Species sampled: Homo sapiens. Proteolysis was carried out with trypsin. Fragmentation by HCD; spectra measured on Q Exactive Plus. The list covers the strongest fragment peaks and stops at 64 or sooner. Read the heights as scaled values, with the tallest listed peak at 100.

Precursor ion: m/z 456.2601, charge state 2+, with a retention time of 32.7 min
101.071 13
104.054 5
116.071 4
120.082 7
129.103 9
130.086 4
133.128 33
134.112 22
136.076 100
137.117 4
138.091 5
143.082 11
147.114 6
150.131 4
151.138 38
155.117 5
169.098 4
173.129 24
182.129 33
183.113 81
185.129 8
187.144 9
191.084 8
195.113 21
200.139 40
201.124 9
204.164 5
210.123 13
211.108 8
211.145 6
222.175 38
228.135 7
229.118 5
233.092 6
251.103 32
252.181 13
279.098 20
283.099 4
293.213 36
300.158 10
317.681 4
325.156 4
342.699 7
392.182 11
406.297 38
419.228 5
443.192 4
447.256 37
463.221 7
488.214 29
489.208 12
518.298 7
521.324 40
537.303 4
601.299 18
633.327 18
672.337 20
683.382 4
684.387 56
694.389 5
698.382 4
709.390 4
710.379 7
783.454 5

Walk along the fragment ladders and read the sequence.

The precursor at m/z 456.2601 with charge 2+ has a neutral mass of 910.506 Da.

y series (read from the C-terminus; start 19.018, water plus a proton):
y1 151.138: +132.120 = K(+4.03)
y2 222.175: +71.037 = A
y3 293.213: +71.038 = A
y4 406.297: +113.084 = L/I
y5 521.324: +115.027 = D
y6 684.387: +163.063 = Y
y7 783.454: +99.067 = V
Taking the last y ion from MH+ leaves 128.06 = Q

QVYDIAAK[Label:2H(4)], calculated mass 910.506 Da, is the peptide that was matched. Note that the steps do not separate L from I.

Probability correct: 99%
Labelled peaks: a1 = 101.071 | y1-H2O = 133.128 | y1-NH3 = 134.112 | Imm-Y = 136.076 | int AA = 143.082 | y1 = 151.138 | int IA = 185.129 | a2 = 200.139 | int DI-CO = 201.124 | y2-H2O = 204.164 | b2-H2O = 210.123 | b2-NH3 = 211.108 | y2 = 222.175 | b2 = 228.135 | int DI = 229.118 | int YD-CO = 251.103 | int YD = 279.098 | y3 = 293.213 | int DIA = 300.158 | y6++ = 342.699 | int YDI = 392.182 | y4 = 406.297 | p-H2O++ = 447.256 | int YDIA = 463.221 | b4-H2O = 488.214 | y5 = 521.324 | b5-H2O = 601.299 | b6-H2O = 672.337 | y6 = 684.387 | y7 = 783.454